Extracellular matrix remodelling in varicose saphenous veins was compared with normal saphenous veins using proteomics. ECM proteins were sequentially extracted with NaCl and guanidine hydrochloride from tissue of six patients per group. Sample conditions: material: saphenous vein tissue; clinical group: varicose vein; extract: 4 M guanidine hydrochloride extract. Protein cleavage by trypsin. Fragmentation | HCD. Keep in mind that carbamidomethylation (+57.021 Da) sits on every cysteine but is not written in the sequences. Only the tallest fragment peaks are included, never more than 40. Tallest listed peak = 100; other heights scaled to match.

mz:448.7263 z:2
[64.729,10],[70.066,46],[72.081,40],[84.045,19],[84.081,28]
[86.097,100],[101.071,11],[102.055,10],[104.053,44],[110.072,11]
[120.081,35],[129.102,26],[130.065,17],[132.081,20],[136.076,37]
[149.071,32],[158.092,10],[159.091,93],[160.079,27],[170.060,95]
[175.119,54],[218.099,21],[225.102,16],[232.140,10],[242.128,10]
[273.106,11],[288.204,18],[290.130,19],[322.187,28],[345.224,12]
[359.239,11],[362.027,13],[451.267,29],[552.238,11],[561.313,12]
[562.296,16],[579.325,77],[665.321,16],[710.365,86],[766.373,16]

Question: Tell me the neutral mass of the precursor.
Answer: Taking the proton mass 1.00728 off the m/z and then multiplying by 2 gives 895.438 Da.

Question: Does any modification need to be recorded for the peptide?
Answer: No modifications to list.

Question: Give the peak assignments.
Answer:
86.097,imm L/I
159.091,imm W
710.365,y(5)
579.325,y(4)
175.119,y(1)
104.053,imm M
136.076,imm Y
451.267,y(3)
84.045,imm Q-NH3
290.130,a(2)
288.204,y(2)
562.296,y(4)-NH3
561.313,y(4)-H2O
101.071,imm Q
158.092,y(1)-NH3

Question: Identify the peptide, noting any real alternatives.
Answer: WMQYLR, probability 0.99

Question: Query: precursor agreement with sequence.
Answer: The computed m/z is 448.7260; the error is therefore +0.7 ppm.

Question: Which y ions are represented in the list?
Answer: y1, y2, y3, y4 and y5.

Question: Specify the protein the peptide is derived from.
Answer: Somatomedin-B and thrombospondin type-1 domain-containing protein (SBSPON, Q8IVN8), residues 191 to 196.

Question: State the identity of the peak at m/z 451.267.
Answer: The peak at m/z 451.267 is assigned to y(3), which represents the last 3 residues (YLR), charge 1+.